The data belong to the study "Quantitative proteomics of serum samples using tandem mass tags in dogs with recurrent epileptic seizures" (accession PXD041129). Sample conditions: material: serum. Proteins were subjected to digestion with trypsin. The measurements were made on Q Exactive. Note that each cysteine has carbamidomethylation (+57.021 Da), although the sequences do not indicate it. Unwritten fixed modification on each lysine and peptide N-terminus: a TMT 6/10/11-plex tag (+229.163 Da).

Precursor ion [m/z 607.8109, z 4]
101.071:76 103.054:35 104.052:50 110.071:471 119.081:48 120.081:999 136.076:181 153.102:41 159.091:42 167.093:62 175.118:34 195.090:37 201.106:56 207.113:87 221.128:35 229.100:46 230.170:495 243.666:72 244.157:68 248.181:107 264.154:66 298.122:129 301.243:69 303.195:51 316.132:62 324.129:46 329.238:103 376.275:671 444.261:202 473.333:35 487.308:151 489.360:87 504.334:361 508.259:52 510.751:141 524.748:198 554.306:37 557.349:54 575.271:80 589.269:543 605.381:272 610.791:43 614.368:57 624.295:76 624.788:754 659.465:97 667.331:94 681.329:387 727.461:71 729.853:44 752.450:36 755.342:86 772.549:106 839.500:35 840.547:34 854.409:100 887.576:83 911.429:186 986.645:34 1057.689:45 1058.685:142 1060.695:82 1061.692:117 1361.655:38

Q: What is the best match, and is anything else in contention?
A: FSCMVGHEALPMSFTQK
Est. probability: 0.99
Close rivals: -

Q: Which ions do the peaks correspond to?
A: immonium F at 120.081, b_9++ at 624.788, y_1 at 376.275, b_8++ at 589.269, whole tag at 230.170, immonium H at 110.071, b_10++ at 681.329, y_2 at 504.334, y_3 at 605.381, b_7++ at 524.748, b_6 at 911.429, y_2-NH3 at 487.308, internal PMS-H2O at 298.122, b_5 at 854.409, b_4 at 755.342, b_3 at 624.295, immonium Q at 101.071, y_2-NH3++ at 244.157, internal PMS at 316.132, internal PM-CO at 201.106, y_3++ at 303.195, immonium M at 104.052, internal PM at 229.100, internal GHE at 324.129, b_11++ at 729.853, b_10 at 1361.655, y_4 at 752.450
Apparently also in the isolation window: VDIGLIK/2 at m/z 608.41, with y_2 at 489.360, b_3 at 557.349, b_4 at 614.368, y_4 at 659.465, y_5 at 772.549, y_6 at 887.576